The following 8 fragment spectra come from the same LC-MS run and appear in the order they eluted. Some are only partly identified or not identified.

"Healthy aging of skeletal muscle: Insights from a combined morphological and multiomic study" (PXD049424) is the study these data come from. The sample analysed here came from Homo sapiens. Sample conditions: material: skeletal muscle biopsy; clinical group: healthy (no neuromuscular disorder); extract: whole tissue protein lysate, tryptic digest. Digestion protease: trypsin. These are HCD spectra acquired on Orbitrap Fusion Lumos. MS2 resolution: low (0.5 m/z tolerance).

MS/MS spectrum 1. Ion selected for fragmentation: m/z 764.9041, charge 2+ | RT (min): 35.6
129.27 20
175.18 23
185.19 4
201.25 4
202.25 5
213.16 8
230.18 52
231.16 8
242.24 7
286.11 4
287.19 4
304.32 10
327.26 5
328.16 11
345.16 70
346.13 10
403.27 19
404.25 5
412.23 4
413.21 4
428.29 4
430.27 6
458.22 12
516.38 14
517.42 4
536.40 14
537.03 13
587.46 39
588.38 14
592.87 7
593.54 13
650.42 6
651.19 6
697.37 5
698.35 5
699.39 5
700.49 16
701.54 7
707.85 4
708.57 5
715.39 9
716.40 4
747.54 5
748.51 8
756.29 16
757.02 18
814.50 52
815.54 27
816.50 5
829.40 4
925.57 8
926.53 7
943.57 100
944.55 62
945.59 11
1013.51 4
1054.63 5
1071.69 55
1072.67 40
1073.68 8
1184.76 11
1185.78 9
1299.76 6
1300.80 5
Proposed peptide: NDDLKENIAIVER
How sure: 99%
Modified residues: none
Error: +2.9 ppm
Matched intensity: 82%
Cleavage: one end was not made by the enzyme
Order not fixed by the main ion series: none
What each peak is: 175.18 -> y1; 202.25 -> a2; 213.16 -> b2-NH3; 230.18 -> b2; 286.11 -> y2-H2O; 287.19 -> y2-NH3; 304.32 -> y2; 327.26 -> b3-H2O; 328.16 -> b3-NH3; 345.16 -> b3; 403.27 -> y3; 404.25 -> y3 isotope; 430.27 -> a4; 458.22 -> b4; 516.38 -> y4; 517.42 -> y4 isotope; 536.40 -> y9²⁺; 587.46 -> y5; 588.38 -> y5 isotope; 592.87 -> y10²⁺; 650.42 -> y11²⁺; 697.37 -> b6-H2O; 700.49 -> y6; 701.54 -> y6 isotope; 707.85 -> y12²⁺; 715.39 -> b6; 716.40 -> b6 isotope; 756.29 -> prec-H2O²⁺; 814.50 -> y7; 815.54 -> y7 isotope; 829.40 -> b7; 925.57 -> y8-H2O or b8-NH3; 943.57 -> y8; 944.55 -> y8 isotope; 1013.51 -> b9; 1054.63 -> y9-NH3; 1071.69 -> y9; 1072.67 -> y9 isotope; 1184.76 -> y10; 1185.78 -> y10 isotope; 1299.76 -> y11; 1300.80 -> y11 isotope

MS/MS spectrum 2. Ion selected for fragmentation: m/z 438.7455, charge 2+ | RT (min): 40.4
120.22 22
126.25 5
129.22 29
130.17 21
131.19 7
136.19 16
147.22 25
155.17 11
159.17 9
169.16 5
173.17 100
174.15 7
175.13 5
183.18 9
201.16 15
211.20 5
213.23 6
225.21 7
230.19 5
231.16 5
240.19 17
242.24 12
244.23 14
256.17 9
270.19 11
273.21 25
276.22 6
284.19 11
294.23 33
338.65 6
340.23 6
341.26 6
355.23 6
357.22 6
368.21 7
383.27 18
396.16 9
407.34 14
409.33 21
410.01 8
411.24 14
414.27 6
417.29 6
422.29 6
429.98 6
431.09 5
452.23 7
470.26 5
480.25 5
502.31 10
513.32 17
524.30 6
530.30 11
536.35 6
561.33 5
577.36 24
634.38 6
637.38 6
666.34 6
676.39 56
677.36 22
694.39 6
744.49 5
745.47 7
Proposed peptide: SLGT[-18.0106]ELFK
How sure: 45%
Runners-up: S[-18.0106]LGTELFK, probability 25%
What each peak is (best match): 120.22 -> imm(F); 129.22 -> y1-H2O; 147.22 -> y1; 173.17 -> a2; 183.18 -> b2-H2O; 201.16 -> b2; 230.19 -> a3; 240.19 -> b3-H2O; 276.22 -> y2-H2O; 294.23 -> y2; 341.26 -> b4; 407.34 -> y3; 452.23 -> b5-H2O; 470.26 -> b5; 536.35 -> y4; 676.39 -> y6; 677.36 -> y6 isotope

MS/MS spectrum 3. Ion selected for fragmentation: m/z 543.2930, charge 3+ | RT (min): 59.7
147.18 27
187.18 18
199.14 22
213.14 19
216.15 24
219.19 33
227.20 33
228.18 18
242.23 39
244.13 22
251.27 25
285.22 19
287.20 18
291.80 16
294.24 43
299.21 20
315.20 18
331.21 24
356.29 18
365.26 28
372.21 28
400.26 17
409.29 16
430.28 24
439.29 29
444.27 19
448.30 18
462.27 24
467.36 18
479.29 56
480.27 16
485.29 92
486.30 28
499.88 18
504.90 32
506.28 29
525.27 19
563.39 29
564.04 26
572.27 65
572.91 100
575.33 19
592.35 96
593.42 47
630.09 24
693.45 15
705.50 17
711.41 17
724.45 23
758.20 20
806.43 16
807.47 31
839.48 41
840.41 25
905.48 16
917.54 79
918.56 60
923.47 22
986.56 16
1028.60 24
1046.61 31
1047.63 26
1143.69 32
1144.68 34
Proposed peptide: LKGADPEET[-18.0106]ILNAFK
How sure: 50%
Runners-up: LKGADPEE[-18.0106]TILNAFK, probability 35%; LKGADPE[-18.0106]ETILNAFK, probability 5%
What each peak is (best match): 147.18 -> y1; 242.23 -> b2; 291.80 -> b6²⁺; 294.24 -> y2; 299.21 -> b3; 356.29 -> b7²⁺; 365.26 -> y3; 462.27 -> b9²⁺ or y4-NH3; 467.36 -> b5-H2O; 479.29 -> y4; 480.27 -> y4 isotope; 485.29 -> b5; 486.30 -> b5 isotope; 572.27 -> y10²⁺; 575.33 -> b11²⁺ or y5-NH3; 592.35 -> y5; 593.42 -> y5 isotope; 630.09 -> y11²⁺; 705.50 -> y6; 711.41 -> b7; 758.20 -> y14²⁺; 905.48 -> b9-H2O; 917.54 -> y8; 923.47 -> b9; 1028.60 -> y9-H2O; 1046.61 -> y9; 1047.63 -> y9 isotope; 1143.69 -> y10

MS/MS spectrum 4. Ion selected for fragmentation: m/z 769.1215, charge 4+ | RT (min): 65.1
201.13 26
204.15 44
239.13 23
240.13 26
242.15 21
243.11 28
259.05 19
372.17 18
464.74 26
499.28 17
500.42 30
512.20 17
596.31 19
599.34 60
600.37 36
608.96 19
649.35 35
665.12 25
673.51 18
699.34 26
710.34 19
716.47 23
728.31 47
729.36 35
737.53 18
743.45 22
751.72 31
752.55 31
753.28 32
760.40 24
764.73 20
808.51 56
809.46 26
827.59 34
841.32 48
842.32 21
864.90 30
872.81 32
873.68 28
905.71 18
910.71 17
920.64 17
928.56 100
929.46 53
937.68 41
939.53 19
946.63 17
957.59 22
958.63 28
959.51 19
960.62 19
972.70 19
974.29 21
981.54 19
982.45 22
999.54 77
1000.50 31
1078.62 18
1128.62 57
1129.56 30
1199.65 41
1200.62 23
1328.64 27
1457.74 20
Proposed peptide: KQLEAEKM[+15.9949]ELQSALEEAEASLEHEEGK selected as M+1
How sure: 75%
Runners-up: KQLEAEKM[+15.9949]ELQ[+0.9840]SALEEAEASLEHEEGK, probability 10%
What each peak is (best match): 204.15 -> y2; 239.13 -> b2-H2O; 240.13 -> b2-NH3; 464.74 -> y8²⁺; 499.28 -> b4; 500.42 -> y9²⁺; 599.34 -> y5; 608.96 -> b10²⁺; 649.35 -> b17³⁺; 665.12 -> y12²⁺; 699.34 -> b6; 710.34 -> y6-H2O; 716.47 -> b12²⁺; 728.31 -> y6; 751.72 -> b13²⁺; 764.73 -> prec-H2O⁴⁺; 808.51 -> b14²⁺; 827.59 -> b7; 841.32 -> y7; 842.32 -> y7 isotope; 864.90 -> y16²⁺; 872.81 -> b15²⁺; 928.56 -> y8; 929.46 -> y8 isotope; 937.68 -> b16²⁺; 939.53 -> y25³⁺; 957.59 -> b8-NH3 or b25³⁺; 981.54 -> y9-H2O; 982.45 -> y26³⁺ or y9-NH3; 999.54 -> y9; 1000.50 -> y9 isotope; 1128.62 -> y10; 1129.56 -> y10 isotope; 1199.65 -> y11; 1200.62 -> y11 isotope; 1328.64 -> y12; 1457.74 -> y13

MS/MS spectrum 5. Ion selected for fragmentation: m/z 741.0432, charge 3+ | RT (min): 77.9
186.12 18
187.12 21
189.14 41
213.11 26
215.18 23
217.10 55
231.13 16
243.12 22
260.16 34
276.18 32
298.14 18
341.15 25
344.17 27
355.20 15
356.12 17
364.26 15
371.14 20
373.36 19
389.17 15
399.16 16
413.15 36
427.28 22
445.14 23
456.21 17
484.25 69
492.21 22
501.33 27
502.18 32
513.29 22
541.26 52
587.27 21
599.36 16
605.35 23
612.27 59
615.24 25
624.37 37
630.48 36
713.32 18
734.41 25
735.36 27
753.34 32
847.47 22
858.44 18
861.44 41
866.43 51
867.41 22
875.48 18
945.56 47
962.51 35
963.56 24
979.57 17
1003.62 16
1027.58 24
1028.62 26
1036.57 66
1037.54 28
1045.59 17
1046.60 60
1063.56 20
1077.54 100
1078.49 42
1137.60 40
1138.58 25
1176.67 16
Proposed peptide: SEFKLELDDVT[-18.0106]SNMEQIIK
How sure: 70%
Runners-up: SEFKLELDDVTS[-18.0106]NMEQIIK, probability 10%
What each peak is (best match): 187.12 -> y3²⁺; 189.14 -> a2; 217.10 -> b2; 260.16 -> y2; 364.26 -> b3; 373.36 -> y3; 492.21 -> b4; 501.33 -> y4; 587.27 -> b5-H2O; 605.35 -> b5; 734.41 -> b6; 847.47 -> b7; 858.44 -> y7-NH3; 875.48 -> y7; 962.51 -> y8 or b8; 1027.58 -> y9-H2O; 1045.59 -> y9; 1077.54 -> b9; 1078.49 -> b9 isotope; 1176.67 -> b10

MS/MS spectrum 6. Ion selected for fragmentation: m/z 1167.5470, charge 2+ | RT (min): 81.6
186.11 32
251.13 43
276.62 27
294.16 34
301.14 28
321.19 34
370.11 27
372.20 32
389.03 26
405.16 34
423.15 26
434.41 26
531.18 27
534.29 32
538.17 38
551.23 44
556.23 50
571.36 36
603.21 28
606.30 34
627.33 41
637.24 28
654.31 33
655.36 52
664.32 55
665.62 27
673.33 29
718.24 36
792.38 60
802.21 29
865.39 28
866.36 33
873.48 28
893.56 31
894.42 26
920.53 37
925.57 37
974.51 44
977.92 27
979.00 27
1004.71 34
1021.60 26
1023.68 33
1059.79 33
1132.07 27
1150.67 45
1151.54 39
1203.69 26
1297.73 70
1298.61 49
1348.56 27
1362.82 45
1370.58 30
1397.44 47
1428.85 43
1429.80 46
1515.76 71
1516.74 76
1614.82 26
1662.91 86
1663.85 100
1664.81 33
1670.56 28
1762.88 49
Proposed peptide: AGGAN[+0.9840]SNVFSMFEQTQIQEFK
How sure: 90%
Modified residues: deamidation on N5
Error: +6.9 ppm
Matched intensity: 48%
Order not fixed by the main ion series: A4-N5, S6-V8, F20-K21
What each peak is: 186.11 -> b3; 294.16 -> y2; 372.20 -> b5; 423.15 -> y3; 551.23 -> y4; 556.23 -> b7-NH3; 654.31 -> b8-H2O; 655.36 -> b8-NH3; 664.32 -> y5; 792.38 -> y6; 802.21 -> b9-NH3; 893.56 -> y7; 1021.60 -> y8; 1132.07 -> y20²⁺; 1150.67 -> y9; 1151.54 -> y9 isotope; 1297.73 -> y10; 1298.61 -> y10 isotope; 1428.85 -> y11; 1429.80 -> y11 isotope; 1515.76 -> y12; 1516.74 -> y12 isotope; 1662.91 -> y13; 1663.85 -> y13 isotope; 1670.56 -> b16

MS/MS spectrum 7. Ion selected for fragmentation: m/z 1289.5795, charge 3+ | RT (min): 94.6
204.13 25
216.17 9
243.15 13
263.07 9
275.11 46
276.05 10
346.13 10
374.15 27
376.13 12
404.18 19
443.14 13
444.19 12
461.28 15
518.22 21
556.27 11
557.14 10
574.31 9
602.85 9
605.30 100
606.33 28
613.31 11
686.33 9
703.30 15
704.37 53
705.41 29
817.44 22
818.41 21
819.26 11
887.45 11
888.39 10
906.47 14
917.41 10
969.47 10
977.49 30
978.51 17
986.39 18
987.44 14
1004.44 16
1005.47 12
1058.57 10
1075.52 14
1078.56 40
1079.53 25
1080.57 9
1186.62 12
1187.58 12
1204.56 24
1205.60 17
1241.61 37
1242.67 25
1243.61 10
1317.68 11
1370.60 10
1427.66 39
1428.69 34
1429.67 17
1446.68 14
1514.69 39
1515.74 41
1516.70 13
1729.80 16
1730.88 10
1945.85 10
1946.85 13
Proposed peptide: C[+57.0215]NVSLEDSVAELELFDVDTSQSGEYTC[+57.0215]IVSNEAGK selected as M+1
How sure: 85%
Modified residues: carbamidomethylation on C1 and carbamidomethylation on C27
Matched intensity: 80%
Order not fixed by the main ion series: C1-V3, D7-V9, L14-V17, D18-T19, S20-Q21, E32-A33, G34-K35
What each peak is: 204.13 -> y2; 275.11 -> b2 or y3; 346.13 -> a3; 374.15 -> b3; 404.18 -> y4; 443.14 -> b4-H2O; 461.28 -> b4; 518.22 -> y5; 556.27 -> b5-H2O; 574.31 -> b5; 602.85 -> b11²⁺; 605.30 -> y6; 606.33 -> y6 isotope; 686.33 -> b6-NH3 or y7-H2O; 703.30 -> b6; 704.37 -> y7; 705.41 -> y7 isotope; 817.44 -> y8; 887.45 -> b8-H2O; 977.49 -> y9; 978.51 -> y9 isotope; 986.39 -> b9-H2O; 1004.44 -> b9; 1005.47 -> b9 isotope; 1075.52 -> b10; 1078.56 -> y10; 1079.53 -> y10 isotope; 1187.58 -> b11-NH3; 1204.56 -> b11; 1205.60 -> b11 isotope; 1241.61 -> y11; 1242.67 -> y11 isotope; 1317.68 -> b12; 1370.60 -> y12; 1427.66 -> y13; 1428.69 -> y13 isotope; 1446.68 -> b13; 1514.69 -> y14; 1515.74 -> y28-H2O²⁺; 1729.80 -> y16; 1730.88 -> y16 isotope; 1945.85 -> y18; 1946.85 -> y18 isotope

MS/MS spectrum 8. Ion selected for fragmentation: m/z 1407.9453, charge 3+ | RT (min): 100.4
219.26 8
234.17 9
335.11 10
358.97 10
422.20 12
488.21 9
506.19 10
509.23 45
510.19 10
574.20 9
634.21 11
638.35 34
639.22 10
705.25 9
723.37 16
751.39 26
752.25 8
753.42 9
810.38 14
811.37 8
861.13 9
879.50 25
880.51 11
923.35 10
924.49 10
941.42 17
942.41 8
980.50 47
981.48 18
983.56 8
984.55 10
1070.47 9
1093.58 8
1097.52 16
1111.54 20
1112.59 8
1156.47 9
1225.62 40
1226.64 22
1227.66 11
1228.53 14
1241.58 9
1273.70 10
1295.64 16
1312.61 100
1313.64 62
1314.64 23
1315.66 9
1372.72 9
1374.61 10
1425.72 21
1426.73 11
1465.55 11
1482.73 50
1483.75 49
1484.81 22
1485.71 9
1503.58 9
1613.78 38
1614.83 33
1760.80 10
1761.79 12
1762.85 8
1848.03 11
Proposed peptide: FASMSAQSMSSMQESFVEM[+15.9949]SSSSFMGISNMTQLESSTSK selected as M+1
How sure: 85%
Modified residues: oxidation on M19
Matched intensity: 81%
Order not fixed by the main ion series: F1-Q7, S10-Q13, S15-E18, M19-S23, S38-K39
What each peak is: 219.26 -> b2 or b4²⁺; 234.17 -> y2; 335.11 -> y3; 422.20 -> y4; 506.19 -> b5-H2O; 509.23 -> y5; 510.19 -> y5 isotope; 638.35 -> y6; 639.22 -> y6 isotope; 705.25 -> b7-H2O; 723.37 -> b7; 751.39 -> y7; 752.25 -> y7 isotope; 810.38 -> b8; 811.37 -> b8 isotope; 879.50 -> y8; 880.51 -> y8 isotope; 923.35 -> b9-H2O; 941.42 -> b9; 942.41 -> b9 isotope; 980.50 -> y9; 981.48 -> y9 isotope; 983.56 -> b18²⁺; 1093.58 -> y10-H2O; 1097.52 -> b11-H2O; 1111.54 -> y10; 1112.59 -> y10 isotope; 1225.62 -> y11; 1226.64 -> y11 isotope; 1228.53 -> b12-H2O; 1295.64 -> y12-NH3 or b24-H2O²⁺; 1312.61 -> y12; 1313.64 -> y12 isotope; 1374.61 -> b13; 1425.72 -> y13; 1426.73 -> y13 isotope; 1482.73 -> y14; 1483.75 -> y14 isotope; 1503.58 -> b14; 1613.78 -> y15; 1614.83 -> y15 isotope; 1760.80 -> y16; 1761.79 -> y16 isotope; 1848.03 -> b34-H2O²⁺ or y17